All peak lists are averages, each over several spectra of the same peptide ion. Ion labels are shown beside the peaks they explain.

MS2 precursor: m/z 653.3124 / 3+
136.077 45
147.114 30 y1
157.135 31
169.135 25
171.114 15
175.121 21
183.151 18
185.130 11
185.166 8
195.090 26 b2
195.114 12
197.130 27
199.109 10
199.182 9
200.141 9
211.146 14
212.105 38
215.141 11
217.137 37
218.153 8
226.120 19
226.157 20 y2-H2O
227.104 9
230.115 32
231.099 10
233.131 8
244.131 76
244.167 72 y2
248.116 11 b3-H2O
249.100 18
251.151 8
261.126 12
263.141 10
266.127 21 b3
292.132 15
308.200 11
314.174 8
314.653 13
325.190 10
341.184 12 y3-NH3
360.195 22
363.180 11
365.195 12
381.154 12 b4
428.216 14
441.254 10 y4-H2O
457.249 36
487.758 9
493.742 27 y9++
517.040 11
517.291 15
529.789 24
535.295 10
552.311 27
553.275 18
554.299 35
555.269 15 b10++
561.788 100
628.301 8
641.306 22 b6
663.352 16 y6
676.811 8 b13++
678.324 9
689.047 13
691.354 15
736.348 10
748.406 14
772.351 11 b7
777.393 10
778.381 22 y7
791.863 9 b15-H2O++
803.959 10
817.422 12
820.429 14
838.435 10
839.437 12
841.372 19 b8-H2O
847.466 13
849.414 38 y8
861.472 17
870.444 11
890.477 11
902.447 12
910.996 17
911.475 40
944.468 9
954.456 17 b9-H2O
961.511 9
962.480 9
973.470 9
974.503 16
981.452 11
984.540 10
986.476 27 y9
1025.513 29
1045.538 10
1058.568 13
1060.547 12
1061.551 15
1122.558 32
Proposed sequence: HGADLFMSIHADGFTNPK
Est. probability: 0.99
Theoretical neutral mass: 1956.9152 Da
Bond coverage: 12 of 17
Source protein: N-acetylmuramoyl-L-alanine amidase AmiA (amiA, P36548)
Position in protein: 124-141

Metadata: Organism(s): Escherichia coli. Fragment ions were generated by HCD.